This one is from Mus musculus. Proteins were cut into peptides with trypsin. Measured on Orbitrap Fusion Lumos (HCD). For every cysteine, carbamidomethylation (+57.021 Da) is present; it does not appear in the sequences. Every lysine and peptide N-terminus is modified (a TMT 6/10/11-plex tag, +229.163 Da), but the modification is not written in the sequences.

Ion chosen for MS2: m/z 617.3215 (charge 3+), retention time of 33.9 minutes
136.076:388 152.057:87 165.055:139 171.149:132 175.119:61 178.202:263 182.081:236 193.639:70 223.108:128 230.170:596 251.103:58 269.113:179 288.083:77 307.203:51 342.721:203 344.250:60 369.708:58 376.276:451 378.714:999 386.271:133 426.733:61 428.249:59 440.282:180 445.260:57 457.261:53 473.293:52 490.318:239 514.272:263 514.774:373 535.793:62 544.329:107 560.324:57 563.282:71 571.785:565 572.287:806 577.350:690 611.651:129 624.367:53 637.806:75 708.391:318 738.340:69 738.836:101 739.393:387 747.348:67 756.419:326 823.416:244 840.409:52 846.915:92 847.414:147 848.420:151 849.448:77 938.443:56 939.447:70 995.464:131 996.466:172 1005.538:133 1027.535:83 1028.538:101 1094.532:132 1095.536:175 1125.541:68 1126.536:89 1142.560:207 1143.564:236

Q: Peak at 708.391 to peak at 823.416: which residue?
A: The spacing of 115.025 matches aspartate (D), whose residue mass is 115.027.

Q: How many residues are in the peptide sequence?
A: Peptide length = 13 residues.

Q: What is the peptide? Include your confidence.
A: RAPSDVGDDMSNK
How sure: 99%

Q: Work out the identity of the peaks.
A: 376.28 y1, 490.32 y2, 577.35 y3, 708.39 y4, 823.42 y5, 938.44 y6, 995.46 y7, 1094.53 y8, 386.27 b1, 193.64 b1^2, 756.42 b5, 378.71 b5^2, 428.25 b6^2, 1027.54 b8, 514.27 b8^2, 1142.56 b9, 571.79 b9^2, 473.29 y2-NH3, 560.32 y3-NH3, 440.28 b2-NH3, 624.37 b4-NH3, 739.39 b5-NH3, 369.71 b5-H2O^2, 1125.54 b9-NH3, 288.08 internal-GDD, 230.17 intact tag, 1028.54 b8 13C, 1095.54 y8 13C, 1126.54 b9-NH3 13C, 1143.56 b9 13C